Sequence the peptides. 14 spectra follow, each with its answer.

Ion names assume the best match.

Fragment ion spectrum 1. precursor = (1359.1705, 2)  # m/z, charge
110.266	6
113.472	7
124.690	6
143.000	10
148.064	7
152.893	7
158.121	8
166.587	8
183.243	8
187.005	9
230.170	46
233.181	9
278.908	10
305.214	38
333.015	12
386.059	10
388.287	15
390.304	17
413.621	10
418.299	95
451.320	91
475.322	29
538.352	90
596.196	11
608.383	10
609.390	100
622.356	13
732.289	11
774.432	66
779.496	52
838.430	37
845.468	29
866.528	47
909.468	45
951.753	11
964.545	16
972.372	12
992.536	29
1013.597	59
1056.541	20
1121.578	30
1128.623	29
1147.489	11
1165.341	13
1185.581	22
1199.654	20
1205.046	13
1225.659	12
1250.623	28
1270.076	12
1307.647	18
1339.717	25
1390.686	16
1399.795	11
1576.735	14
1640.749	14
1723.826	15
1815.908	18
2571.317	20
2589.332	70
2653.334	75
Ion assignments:
m/z 305.214: cleaved tag
m/z 390.304: a1
m/z 418.299: b1
m/z 451.320: y1
m/z 475.322: b2
m/z 538.352: y2
m/z 609.390: y3
m/z 622.356: b3
m/z 774.432: b5-CH4SO
m/z 779.496: y5
m/z 838.430: b5
m/z 845.468: b6-CH4SO
m/z 866.528: y6
m/z 909.468: b6
m/z 992.536: b7-CH4SO
m/z 1013.597: y7
m/z 1056.541: b7
m/z 1121.578: b8-CH4SO
m/z 1128.623: y8
m/z 1185.581: b8
m/z 1199.654: y9
m/z 1250.623: b9-CH4SO
m/z 1307.647: b10-CH4SO
m/z 1339.717: y11-CH4SO
m/z 1640.749: b13-CH4SO
m/z 1815.908: y15-CH4SO
Interpretation: (+304.21)-LGM(+15.99)TDAFEEGM(+15.99)ADFSGIASK(+304.21) (confidence 99%)
PTMs: a TMTpro tag on the N-terminus, oxidation on M3, oxidation on M11 and a TMTpro tag on K20
Bonds covered: 15 of 19
Species: Mus musculus

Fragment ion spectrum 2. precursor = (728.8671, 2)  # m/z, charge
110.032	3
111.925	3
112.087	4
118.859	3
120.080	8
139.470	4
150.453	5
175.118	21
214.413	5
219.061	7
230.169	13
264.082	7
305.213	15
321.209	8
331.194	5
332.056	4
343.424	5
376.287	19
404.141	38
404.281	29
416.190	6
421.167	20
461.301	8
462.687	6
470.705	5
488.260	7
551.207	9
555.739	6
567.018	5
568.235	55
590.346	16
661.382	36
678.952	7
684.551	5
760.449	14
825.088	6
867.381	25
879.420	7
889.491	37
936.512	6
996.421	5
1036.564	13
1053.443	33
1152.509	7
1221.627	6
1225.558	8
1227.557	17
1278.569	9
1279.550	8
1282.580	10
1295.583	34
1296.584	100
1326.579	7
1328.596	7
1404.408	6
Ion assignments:
m/z 112.087: immonium R-NH3
m/z 120.080: immonium F
m/z 175.118: y1
m/z 305.213: cleaved tag
m/z 376.287: a1
m/z 404.141: y3-NH3
m/z 404.281: b1
m/z 421.167: y3
m/z 461.301: b2
m/z 551.207: y4-NH3
m/z 568.235: y4
m/z 590.346: b3
m/z 661.382: b4
m/z 760.449: b5
m/z 867.381: y7
m/z 889.491: b6
m/z 996.421: y8
m/z 1036.564: b7
m/z 1053.443: y9
Interpretation: [+304.2071]-VGEAVEFPC[+45.9877]R (confidence 90%)
Species: Mus musculus

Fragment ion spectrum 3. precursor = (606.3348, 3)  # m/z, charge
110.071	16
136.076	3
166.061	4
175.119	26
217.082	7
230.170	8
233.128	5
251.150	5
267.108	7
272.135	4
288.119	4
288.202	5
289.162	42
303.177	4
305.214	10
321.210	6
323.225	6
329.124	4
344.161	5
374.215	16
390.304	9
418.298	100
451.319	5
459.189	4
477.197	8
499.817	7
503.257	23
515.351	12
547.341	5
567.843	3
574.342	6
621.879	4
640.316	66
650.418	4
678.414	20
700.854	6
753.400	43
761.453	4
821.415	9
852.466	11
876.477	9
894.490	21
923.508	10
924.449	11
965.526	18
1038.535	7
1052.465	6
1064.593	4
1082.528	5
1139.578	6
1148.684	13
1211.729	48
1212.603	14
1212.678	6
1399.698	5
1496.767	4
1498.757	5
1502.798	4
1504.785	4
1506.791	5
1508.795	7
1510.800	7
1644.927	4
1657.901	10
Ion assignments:
m/z 110.071: immonium H
m/z 136.076: immonium Y
m/z 175.119: y1
m/z 217.082: int(TD)
m/z 251.150: int(LH)
m/z 267.108: int(HE)
m/z 288.119: int(TDA)
m/z 303.177: y2
m/z 305.214: cleaved tag
m/z 374.215: y3
m/z 390.304: a1
m/z 418.298: b1
m/z 477.197: int(PYTD)
m/z 503.257: y4
m/z 515.351: b2
m/z 640.316: y5
m/z 650.418: a3
m/z 678.414: b3
m/z 753.400: y6
m/z 761.453: b4-H2O
m/z 852.466: y7
m/z 876.477: b5-H2O
m/z 894.490: b5
m/z 923.508: y8
m/z 965.526: b6
m/z 1038.535: y9
m/z 1064.593: b7
m/z 1139.578: y10
m/z 1399.698: y12
Interpretation: (+304.21)-LPYTDAVLHEAQR (confidence 99%)
PTMs: a TMTpro tag on the N-terminus
Bonds covered: 12 of 12
Species: Mus musculus

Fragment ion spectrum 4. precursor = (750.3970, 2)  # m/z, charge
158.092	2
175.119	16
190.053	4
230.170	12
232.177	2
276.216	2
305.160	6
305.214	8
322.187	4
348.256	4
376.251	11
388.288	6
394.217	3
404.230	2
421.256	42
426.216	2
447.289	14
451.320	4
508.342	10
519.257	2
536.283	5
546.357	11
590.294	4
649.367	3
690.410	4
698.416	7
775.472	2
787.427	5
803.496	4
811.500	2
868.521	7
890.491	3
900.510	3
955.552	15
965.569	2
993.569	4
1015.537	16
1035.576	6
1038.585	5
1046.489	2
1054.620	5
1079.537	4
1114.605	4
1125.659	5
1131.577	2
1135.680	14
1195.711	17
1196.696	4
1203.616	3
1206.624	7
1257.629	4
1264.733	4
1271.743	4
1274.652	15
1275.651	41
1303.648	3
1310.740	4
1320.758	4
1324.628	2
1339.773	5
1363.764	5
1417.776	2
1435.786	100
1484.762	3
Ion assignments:
m/z 158.092: y1-NH3
m/z 175.119: y1
m/z 190.053: b1
m/z 305.160: y2-NH3
m/z 305.214: cleaved tag
m/z 322.187: y2
m/z 404.230: y3-NH3
m/z 421.256: y3
m/z 426.216: b4++
m/z 519.257: y4-NH3
m/z 536.283: y4
m/z 649.367: y5
m/z 787.427: b4-CH4SO
m/z 900.510: b5-CH4SO
m/z 1015.537: b6-CH4SO
m/z 1079.537: b6
m/z 1114.605: b7-CH4SO
m/z 1195.711: y7
m/z 1310.740: y8
Interpretation: (+42.01)-M(+15.99)DNK(+304.21)LDVFR (confidence 99%)
PTMs: acetylation on the N-terminus, oxidation on M1 and a TMTpro tag on K4
Bonds covered: 7 of 8
Species: Mus musculus

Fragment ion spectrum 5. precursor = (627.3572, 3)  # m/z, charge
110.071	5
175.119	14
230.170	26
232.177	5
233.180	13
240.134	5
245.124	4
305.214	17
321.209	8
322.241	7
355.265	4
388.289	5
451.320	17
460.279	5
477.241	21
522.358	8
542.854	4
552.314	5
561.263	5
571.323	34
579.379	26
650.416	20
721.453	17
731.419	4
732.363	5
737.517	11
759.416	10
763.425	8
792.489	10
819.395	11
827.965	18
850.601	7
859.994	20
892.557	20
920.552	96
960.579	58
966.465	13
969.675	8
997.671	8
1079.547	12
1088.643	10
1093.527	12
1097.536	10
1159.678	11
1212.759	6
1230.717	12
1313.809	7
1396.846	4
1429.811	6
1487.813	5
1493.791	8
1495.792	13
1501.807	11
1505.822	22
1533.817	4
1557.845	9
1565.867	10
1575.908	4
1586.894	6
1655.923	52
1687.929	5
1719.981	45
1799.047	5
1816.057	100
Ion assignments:
m/z 175.119: y1
m/z 245.124: y2-NH3
m/z 305.214: cleaved tag
m/z 542.854: b4++
m/z 732.363: y8-CH4SO
m/z 737.517: b1
m/z 819.395: y9-CH4SO
m/z 850.601: b2
m/z 966.465: y10-CH4SO
m/z 969.675: a3
m/z 997.671: b3
m/z 1079.547: y11-CH4SO
m/z 1212.759: b6
m/z 1313.809: b7
m/z 1396.846: b8-CH4SO
m/z 1687.929: b11-H2O
Interpretation: (+304.21)-K(+304.21)LFSGATM(+15.99)ASSR (confidence 90%)
PTMs: a TMTpro tag on the N-terminus, a TMTpro tag on K1 and oxidation on M8
Bonds covered: 7 of 11
Species: Mus musculus

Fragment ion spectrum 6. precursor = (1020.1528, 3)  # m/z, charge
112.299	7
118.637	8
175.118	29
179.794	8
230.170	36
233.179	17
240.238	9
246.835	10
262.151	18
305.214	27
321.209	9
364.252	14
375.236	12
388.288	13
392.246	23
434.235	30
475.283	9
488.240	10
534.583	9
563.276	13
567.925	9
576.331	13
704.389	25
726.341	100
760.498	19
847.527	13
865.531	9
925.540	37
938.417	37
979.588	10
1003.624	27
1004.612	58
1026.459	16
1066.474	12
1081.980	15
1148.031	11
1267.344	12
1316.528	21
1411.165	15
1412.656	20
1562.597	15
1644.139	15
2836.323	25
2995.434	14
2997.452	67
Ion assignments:
m/z 175.118: y1
m/z 262.151: y2
m/z 305.214: cleaved tag
m/z 364.252: a1
m/z 392.246: b1
m/z 434.235: y4
m/z 475.283: b2-CH4SO
m/z 563.276: y5
m/z 576.331: b3-CH4SO
m/z 704.389: b4-CH4SO
m/z 726.341: y6
m/z 938.417: y8
m/z 1066.474: y9
m/z 1316.528: y11
Interpretation: [+304.2071]-SM[+15.9949]TQLQGK[+304.2071]EDC[+45.9877]TQPDYEATSR (confidence 90%)
Species: Mus musculus

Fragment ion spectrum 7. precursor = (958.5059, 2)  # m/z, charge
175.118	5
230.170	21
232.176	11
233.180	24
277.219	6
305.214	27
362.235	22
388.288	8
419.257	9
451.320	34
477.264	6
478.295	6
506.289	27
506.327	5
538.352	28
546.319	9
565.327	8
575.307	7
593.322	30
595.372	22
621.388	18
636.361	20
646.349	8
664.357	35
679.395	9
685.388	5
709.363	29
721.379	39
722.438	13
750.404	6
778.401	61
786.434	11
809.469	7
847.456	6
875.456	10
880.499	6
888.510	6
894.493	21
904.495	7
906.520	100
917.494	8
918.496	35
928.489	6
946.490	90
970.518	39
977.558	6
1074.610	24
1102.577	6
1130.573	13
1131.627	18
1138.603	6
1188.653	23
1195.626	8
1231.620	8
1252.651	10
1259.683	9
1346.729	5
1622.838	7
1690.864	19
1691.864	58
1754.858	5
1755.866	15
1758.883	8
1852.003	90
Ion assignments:
m/z 305.214: cleaved tag
m/z 362.235: b1
m/z 419.257: b2
m/z 451.320: y1
m/z 478.295: a3
m/z 506.289: b3
m/z 538.352: y2
m/z 565.327: a4
m/z 575.307: b4-H2O
m/z 593.322: b4
m/z 621.388: y3-CH4SO
m/z 636.361: a5
m/z 646.349: b5-H2O
m/z 664.357: b5
m/z 685.388: y3
m/z 721.379: b6
m/z 722.438: y4-CH4SO
m/z 750.404: a7
m/z 778.401: b7
m/z 786.434: y4
m/z 809.469: y5-CH4SO
m/z 847.456: a8
m/z 875.456: b8
m/z 906.520: y6-CH4SO
m/z 918.496: a9
m/z 946.490: b9
m/z 970.518: y6
m/z 977.558: y7-CH4SO
m/z 1074.610: y8-CH4SO
m/z 1102.577: a11
m/z 1130.573: b11
m/z 1131.627: y9-CH4SO
m/z 1138.603: y8
m/z 1188.653: y10-CH4SO
m/z 1195.626: y9
m/z 1231.620: b12
m/z 1252.651: y10
m/z 1259.683: y11-CH4SO
m/z 1346.729: y12-CH4SO
Interpretation: (+304.21)-GGSSAGGPAPSTM(+15.99)SK(+304.21) (confidence 99%)
PTMs: a TMTpro tag on the N-terminus, oxidation on M13 and a TMTpro tag on K15
Bonds covered: 13 of 14
Species: Mus musculus

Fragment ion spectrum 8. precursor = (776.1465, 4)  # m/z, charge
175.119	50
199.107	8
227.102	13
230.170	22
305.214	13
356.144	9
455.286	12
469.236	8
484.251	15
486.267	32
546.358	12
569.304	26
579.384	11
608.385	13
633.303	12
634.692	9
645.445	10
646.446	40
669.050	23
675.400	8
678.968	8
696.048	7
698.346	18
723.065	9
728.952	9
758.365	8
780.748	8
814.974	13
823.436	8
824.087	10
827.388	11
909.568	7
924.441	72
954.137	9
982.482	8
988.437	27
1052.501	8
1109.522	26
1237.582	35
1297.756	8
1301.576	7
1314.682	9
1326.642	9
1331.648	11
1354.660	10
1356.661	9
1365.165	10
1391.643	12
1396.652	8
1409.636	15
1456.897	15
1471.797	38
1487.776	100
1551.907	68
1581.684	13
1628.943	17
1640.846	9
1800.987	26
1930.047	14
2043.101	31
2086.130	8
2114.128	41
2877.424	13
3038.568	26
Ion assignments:
m/z 175.119: y1
m/z 305.214: cleaved tag
m/z 356.144: int(PEE)
m/z 455.286: b3++
m/z 469.236: y4-NH3
m/z 486.267: y4
m/z 569.304: y5-CH4SO
m/z 633.303: y5
m/z 698.346: y6-CH4SO
m/z 728.952: b5++
m/z 780.748: b16+++
m/z 814.974: b7++
m/z 827.388: y7-CH4SO
m/z 909.568: b3
m/z 924.441: y8-CH4SO
m/z 988.437: y8
m/z 1052.501: y10-CH4SO
m/z 1109.522: y11-CH4SO
m/z 1237.582: y13-CH4SO
m/z 1301.576: y13
m/z 1409.636: y15-CH4SO
m/z 1456.897: b5
m/z 1581.684: y17-CH4SO
m/z 1628.943: b7
m/z 1800.987: b9
m/z 2043.101: b13
m/z 2086.130: a14
m/z 2114.128: b14
Interpretation: (+304.21)-GK(+304.21)DK(+304.21)DGDGDGAGGAPEEM(+15.99)PVDR (confidence 90%)
PTMs: a TMTpro tag on the N-terminus, a TMTpro tag on K2, a TMTpro tag on K4 and oxidation on M18
Bonds covered: 10 of 21
Species: Mus musculus

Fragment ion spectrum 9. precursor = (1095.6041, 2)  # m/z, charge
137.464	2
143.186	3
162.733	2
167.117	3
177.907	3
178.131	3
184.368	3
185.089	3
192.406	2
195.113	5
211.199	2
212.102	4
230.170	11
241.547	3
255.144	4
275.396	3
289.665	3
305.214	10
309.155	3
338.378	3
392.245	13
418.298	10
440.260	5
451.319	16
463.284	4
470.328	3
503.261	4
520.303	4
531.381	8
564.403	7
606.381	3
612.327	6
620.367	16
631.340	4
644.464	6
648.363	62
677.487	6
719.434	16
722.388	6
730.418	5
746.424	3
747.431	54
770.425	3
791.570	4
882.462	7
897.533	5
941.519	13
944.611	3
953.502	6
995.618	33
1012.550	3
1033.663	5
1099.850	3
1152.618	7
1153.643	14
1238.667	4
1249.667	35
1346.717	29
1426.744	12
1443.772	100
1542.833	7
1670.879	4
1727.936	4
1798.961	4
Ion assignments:
m/z 167.117: int(PP-CO)
m/z 195.113: int(PP)
m/z 212.102: int(PN)
m/z 255.144: y2-NH3
m/z 305.214: cleaved tag
m/z 309.155: int(PPN)
m/z 392.245: b1
m/z 440.260: y4
m/z 463.284: b2
m/z 503.261: int(PPPPN)
m/z 520.303: b3
m/z 620.367: a5
m/z 648.363: b5
m/z 719.434: a6
m/z 722.388: y14++
m/z 747.431: b6
m/z 941.519: y9
m/z 1152.618: y11
m/z 1249.667: b11
m/z 1346.717: b12
m/z 1426.744: y14-NH3
m/z 1443.772: y14
m/z 1542.833: y15
m/z 1670.879: y17
m/z 1727.936: y18
m/z 1798.961: y19
Interpretation: (+304.21)-SAGGAVPPPPNPAVSFPAPR (confidence 90%)
PTMs: a TMTpro tag on the N-terminus
Bonds covered: 9 of 19
Species: Mus musculus

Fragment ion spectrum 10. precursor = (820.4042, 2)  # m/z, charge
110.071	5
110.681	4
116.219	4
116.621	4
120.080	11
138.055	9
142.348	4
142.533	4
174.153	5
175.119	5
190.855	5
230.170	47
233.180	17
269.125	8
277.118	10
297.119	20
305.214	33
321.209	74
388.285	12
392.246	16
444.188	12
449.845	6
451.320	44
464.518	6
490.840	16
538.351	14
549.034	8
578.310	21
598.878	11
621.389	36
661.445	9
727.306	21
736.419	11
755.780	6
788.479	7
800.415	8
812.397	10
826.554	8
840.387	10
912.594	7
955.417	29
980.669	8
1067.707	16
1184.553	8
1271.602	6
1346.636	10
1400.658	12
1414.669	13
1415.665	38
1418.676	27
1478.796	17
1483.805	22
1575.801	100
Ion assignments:
m/z 305.214: cleaved tag
m/z 392.246: b1
m/z 451.320: y1
m/z 538.351: y2
m/z 578.310: b3
m/z 621.389: y3-CH4SO
m/z 727.306: b4
m/z 736.419: y4-CH4SO
m/z 800.415: y4
m/z 812.397: a5
m/z 840.387: b5
m/z 955.417: b6
m/z 1184.553: y8-CH4SO
Interpretation: [+304.2071]-SGEC[+45.9877]IDM[+15.9949]SK[+304.2071] (confidence 90%)
Species: Mus musculus

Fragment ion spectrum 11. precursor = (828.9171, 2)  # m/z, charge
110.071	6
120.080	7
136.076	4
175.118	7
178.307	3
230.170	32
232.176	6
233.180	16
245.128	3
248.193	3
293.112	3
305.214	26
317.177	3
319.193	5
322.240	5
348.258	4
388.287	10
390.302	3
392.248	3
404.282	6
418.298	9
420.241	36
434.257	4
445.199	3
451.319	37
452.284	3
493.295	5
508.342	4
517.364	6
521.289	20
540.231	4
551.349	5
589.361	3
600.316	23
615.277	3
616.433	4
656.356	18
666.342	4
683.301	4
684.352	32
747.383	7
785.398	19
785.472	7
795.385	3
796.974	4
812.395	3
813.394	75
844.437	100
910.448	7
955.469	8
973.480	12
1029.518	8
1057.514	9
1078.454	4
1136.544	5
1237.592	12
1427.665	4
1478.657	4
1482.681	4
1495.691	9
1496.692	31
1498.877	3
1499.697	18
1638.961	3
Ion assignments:
m/z 120.080: immonium F
m/z 136.076: immonium Y
m/z 245.128: int(PF)
m/z 293.112: int(YE)
m/z 305.214: cleaved tag
m/z 392.248: a1
m/z 420.241: b1
m/z 451.319: y1
m/z 493.295: a2
m/z 521.289: b2
m/z 600.316: y2
m/z 656.356: a3
m/z 666.342: b3-H2O
m/z 684.352: b3
m/z 747.383: y3
m/z 785.398: a4
m/z 795.385: b4-H2O
m/z 813.394: b4
m/z 844.437: y4
m/z 910.448: b5
m/z 955.469: y5-H2O
m/z 973.480: y5
m/z 1029.518: a6
m/z 1057.514: b6
m/z 1136.544: y6
m/z 1237.592: y7
Interpretation: [+304.2071]-DTYEPFC[+45.9877]K[+304.2071] (confidence 90%)
Species: Mus musculus

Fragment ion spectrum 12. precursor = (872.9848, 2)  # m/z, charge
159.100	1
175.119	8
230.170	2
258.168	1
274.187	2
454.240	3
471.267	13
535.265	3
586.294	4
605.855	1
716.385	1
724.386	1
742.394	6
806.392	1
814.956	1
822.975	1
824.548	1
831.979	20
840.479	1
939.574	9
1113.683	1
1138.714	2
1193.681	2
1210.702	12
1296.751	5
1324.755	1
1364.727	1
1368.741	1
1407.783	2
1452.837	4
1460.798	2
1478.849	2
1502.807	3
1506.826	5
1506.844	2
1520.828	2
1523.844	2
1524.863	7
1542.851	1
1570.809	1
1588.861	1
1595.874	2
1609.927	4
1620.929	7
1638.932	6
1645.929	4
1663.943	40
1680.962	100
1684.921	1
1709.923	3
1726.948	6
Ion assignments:
m/z 175.119: y1
m/z 274.187: y2
m/z 471.267: y4-CH4SO
m/z 535.265: y4
m/z 586.294: y5-CH4SO
m/z 605.855: b5++
m/z 742.394: y6-CH4SO
m/z 806.392: y6
m/z 824.548: b2
m/z 939.574: b3
m/z 1193.681: b5-NH3
m/z 1210.702: b5
m/z 1296.751: a6
m/z 1324.755: b6
m/z 1407.783: b7-CH4SO
m/z 1506.844: b8-CH4SO
Interpretation: (+304.21)-SK(+304.21)DRDNM(+15.99)VR (confidence 90%)
PTMs: a TMTpro tag on the N-terminus, a TMTpro tag on K2 and oxidation on M7
Bonds covered: 6 of 8
Species: Mus musculus

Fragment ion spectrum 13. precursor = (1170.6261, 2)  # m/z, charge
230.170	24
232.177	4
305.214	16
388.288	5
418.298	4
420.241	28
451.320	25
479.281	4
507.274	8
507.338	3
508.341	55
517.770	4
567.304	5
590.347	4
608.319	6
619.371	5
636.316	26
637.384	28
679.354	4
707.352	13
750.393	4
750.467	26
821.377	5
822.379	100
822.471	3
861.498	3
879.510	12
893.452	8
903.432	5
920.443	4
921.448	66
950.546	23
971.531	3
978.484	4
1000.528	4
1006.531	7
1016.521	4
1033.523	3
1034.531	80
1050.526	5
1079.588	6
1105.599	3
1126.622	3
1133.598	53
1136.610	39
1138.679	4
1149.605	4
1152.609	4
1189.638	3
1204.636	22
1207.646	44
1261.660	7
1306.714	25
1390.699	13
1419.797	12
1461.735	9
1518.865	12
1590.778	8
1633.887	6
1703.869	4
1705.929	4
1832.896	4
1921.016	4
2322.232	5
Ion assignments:
m/z 305.214: cleaved tag
m/z 420.241: b1
m/z 451.320: y1
m/z 479.281: a2
m/z 507.274: b2
m/z 508.341: y2
m/z 608.319: a3
m/z 619.371: y3-H2O
m/z 636.316: b3
m/z 637.384: y3
m/z 679.354: a4
m/z 707.352: b4
m/z 750.467: y4
m/z 822.379: b5
m/z 861.498: y5-H2O
m/z 879.510: y5
m/z 893.452: a6
m/z 903.432: b6-H2O
m/z 921.448: b6
m/z 950.546: y6
m/z 1006.531: a7
m/z 1016.521: b7-H2O
m/z 1034.531: b7
m/z 1079.588: y7
m/z 1105.599: a8
m/z 1133.598: b8
m/z 1136.610: y8
m/z 1189.638: y9-H2O
m/z 1204.636: b9
m/z 1207.646: y9
m/z 1261.660: b10
m/z 1306.714: y10
m/z 1390.699: b11
m/z 1419.797: y11
m/z 1461.735: b12
m/z 1518.865: y12
m/z 1590.778: b13
m/z 1633.887: y13
m/z 1703.869: b14
m/z 1832.896: b15
m/z 1921.016: y16
Interpretation: (+304.21)-DSEADVLVAGEAELEGK(+304.21) (confidence 99%)
PTMs: a TMTpro tag on the N-terminus and a TMTpro tag on K17
Bonds covered: 16 of 16
Species: Mus musculus

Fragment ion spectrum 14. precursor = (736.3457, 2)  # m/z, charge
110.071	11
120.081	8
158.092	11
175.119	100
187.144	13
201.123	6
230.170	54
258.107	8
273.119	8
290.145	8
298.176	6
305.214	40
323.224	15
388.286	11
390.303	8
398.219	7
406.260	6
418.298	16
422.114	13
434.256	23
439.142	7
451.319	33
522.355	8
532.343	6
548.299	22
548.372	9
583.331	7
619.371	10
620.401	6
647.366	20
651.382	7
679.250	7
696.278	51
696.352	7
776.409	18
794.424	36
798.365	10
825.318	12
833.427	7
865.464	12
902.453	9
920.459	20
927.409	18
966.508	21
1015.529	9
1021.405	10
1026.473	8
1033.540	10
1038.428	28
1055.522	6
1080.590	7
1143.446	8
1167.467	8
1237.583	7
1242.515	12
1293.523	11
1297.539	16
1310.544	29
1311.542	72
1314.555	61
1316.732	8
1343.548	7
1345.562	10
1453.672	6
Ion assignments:
m/z 158.092: y1-NH3
m/z 175.119: y1
m/z 273.119: y2-NH3
m/z 290.145: y2
m/z 305.214: cleaved tag
m/z 406.260: a1
m/z 422.114: y3-NH3
m/z 434.256: b1
m/z 439.142: y3
m/z 548.299: b2
m/z 619.371: a3
m/z 647.366: b3
m/z 679.250: y6-NH3
m/z 696.278: y6
m/z 776.409: b4
m/z 825.318: y7
m/z 833.427: b5
m/z 902.453: b6-H2O
m/z 920.459: b6
m/z 1015.529: b7-H2O
m/z 1021.405: y9-NH3
m/z 1033.540: b7
m/z 1038.428: y9
Interpretation: [+304.2071]-ENVEGSLC[+45.9877]DR (confidence 90%)
Species: Mus musculus

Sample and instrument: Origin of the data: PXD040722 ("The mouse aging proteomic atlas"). Source species: Mus musculus. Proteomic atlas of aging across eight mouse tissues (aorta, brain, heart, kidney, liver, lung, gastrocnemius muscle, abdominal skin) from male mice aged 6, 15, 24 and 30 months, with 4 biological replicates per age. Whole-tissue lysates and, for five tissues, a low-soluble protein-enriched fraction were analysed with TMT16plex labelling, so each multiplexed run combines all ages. The digestion used trypsin. Acquisition instrument: Orbitrap Fusion Lumos.